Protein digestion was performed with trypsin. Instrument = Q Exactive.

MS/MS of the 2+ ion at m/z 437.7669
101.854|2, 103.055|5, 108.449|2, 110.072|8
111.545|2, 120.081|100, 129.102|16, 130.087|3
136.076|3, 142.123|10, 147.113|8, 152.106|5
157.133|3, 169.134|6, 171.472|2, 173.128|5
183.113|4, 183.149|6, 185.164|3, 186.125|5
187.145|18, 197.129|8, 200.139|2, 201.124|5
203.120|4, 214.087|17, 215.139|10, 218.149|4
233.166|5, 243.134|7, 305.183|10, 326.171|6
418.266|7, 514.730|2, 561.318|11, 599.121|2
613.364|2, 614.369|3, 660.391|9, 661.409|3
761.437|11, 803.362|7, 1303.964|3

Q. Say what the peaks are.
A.
* 129.102 = y_1-18
* 130.087 = y_1-17
* 147.113 = y_1
* 187.145 = a_2
* 197.129 = b_2-18
* 200.139 = y_2-18
* 201.124 = y_2-17
* 215.139 = b_2
* 218.149 = y_2
* 305.183 = y_3
* 418.266 = y_4
* 561.318 = y_5
* 660.391 = y_6
* 761.437 = y_7

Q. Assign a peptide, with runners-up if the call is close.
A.
1. LTVE[Methyl]LSAK [fairly confident]